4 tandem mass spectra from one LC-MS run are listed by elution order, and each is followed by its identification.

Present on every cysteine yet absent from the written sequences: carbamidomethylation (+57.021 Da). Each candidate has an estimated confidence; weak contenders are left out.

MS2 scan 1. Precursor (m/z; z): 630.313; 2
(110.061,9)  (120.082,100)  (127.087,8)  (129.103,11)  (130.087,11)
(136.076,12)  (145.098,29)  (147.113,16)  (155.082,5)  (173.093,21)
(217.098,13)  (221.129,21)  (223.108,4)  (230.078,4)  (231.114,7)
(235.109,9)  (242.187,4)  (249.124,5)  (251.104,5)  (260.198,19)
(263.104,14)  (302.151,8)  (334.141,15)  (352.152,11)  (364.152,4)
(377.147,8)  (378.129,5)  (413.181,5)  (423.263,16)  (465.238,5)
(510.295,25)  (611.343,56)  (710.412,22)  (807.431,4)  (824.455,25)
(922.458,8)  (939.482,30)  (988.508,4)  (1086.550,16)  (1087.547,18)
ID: ATFDNVTSYLK picked at isotope +1, fairly confident, 85%
Fragment ions: y1 (147.113); y2 (260.198); y3 (423.263); y4 (510.295); y5 (611.343); y6 (710.412); y7 (824.455); y8 (939.482); y9 (1086.550); b2 (173.093); y1-H2O (129.103); y1-NH3 (130.087); y2-H2O (242.187); y7-NH3 (807.431); y8-NH3 (922.458); b2-H2O (155.082); b3-H2O (302.151); a2 (145.098); internal TF-CO (221.129); internal SY-CO (223.108); internal DN (230.078); internal TF-H2O (231.114); internal FD-CO (235.109); internal TF (249.124); internal SY (251.104); internal FD (263.104); internal TSY-H2O (334.141); internal TSY (352.152); internal TFD (364.152); internal FDN (377.147); internal TSYL (465.238); imm F (120.082); imm Y (136.076); y9 iso1 (1087.547)

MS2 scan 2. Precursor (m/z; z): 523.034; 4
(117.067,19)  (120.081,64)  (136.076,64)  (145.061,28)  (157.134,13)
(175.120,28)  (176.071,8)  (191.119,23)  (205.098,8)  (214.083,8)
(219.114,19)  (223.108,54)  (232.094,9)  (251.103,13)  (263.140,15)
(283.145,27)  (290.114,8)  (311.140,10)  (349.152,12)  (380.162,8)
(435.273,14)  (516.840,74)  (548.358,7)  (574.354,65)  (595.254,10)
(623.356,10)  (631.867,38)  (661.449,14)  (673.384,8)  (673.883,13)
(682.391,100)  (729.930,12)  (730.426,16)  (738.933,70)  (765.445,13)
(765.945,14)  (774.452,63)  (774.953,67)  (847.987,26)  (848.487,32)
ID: SGSYFALTDDSKRLILFR, confident, 99%
Fragment ions: y1 (175.120); y3 (435.273); y4 (548.358); y8++ (516.840); y9++ (574.354); y10++ (631.867); y11++ (682.391); y12++ (738.933); y13++ (774.452); y14++ (847.987); b2 (145.061); b3 (232.094); y10-NH3++ (623.356); y11-H2O++ (673.384); y11-NH3++ (673.883); y12-H2O++ (729.930); y12-NH3++ (730.426); y13-H2O++ (765.445); y13-NH3++ (765.945); b3-H2O (214.083); b6-H2O (595.254); a2 (117.067); internal FA-CO (191.119); internal FA (219.114); internal SY-CO (223.108); internal SY (251.103); internal YF-CO (283.145); internal YF (311.140); imm F (120.081); imm Y (136.076); y13++ iso1 (774.953); y14++ iso1 (848.487)

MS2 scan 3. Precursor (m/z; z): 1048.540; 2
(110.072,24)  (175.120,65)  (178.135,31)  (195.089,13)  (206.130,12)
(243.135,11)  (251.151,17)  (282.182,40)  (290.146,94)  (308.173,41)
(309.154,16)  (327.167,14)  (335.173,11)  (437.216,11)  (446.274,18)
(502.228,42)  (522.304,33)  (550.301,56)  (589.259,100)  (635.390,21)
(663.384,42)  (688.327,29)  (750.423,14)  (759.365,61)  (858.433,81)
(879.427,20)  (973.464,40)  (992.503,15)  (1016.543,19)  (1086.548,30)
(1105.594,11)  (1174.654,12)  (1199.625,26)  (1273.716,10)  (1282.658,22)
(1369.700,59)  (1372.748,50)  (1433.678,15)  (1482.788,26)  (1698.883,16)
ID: LELGHLSM(ox)LLDVAVSPDDR, confident, 99%
Fragment ions: y1 (175.120); y2 (290.146); y4 (502.228); y5 (589.259); y6 (688.327); y7 (759.365); y8 (858.433); y9 (973.464); y10 (1086.548); y11 (1199.625); b2 (243.135); b5 (550.301); b6 (663.384); b7 (750.423); y13-CH4SO (1369.700); y14-CH4SO (1482.788); b11-CH4SO (1174.654); b12-CH4SO (1273.716); a5 (522.304); a6 (635.390); precursor-CH4SO++ (1016.543); internal GH (195.089); internal HL (251.151); internal LGH (308.173); internal ELGH (437.216); imm H (110.072)

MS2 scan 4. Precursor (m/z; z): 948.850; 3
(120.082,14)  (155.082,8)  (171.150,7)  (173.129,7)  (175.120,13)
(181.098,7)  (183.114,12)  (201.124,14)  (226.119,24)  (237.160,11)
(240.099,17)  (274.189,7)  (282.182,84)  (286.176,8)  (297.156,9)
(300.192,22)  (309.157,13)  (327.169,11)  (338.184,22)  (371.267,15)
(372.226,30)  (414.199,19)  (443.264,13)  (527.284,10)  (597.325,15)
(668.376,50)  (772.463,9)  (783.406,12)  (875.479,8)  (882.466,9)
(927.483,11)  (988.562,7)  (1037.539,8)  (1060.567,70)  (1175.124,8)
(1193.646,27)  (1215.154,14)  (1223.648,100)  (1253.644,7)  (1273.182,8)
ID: ISVVPTQPGLLLSSSGDGTLRLWEYR, fairly confident, 90%
Fragment ions: y1 (175.120); y2 (338.184); y9 (1193.646); y9++ (597.325); y19++ (1060.567); y21++ (1175.124); y22++ (1223.648); y23++ (1273.182); b2 (201.124); b3 (300.192); b2-H2O (183.114); b3-H2O (282.182); a2 (173.129); internal PG (155.082); internal QP (226.119); internal SVV (286.176); internal PTQ-H2O (309.157); internal PTQ (327.169)

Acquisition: The sample was obtained from Homo sapiens. The proteins had been digested by trypsin. Peptide fragmentation: HCD.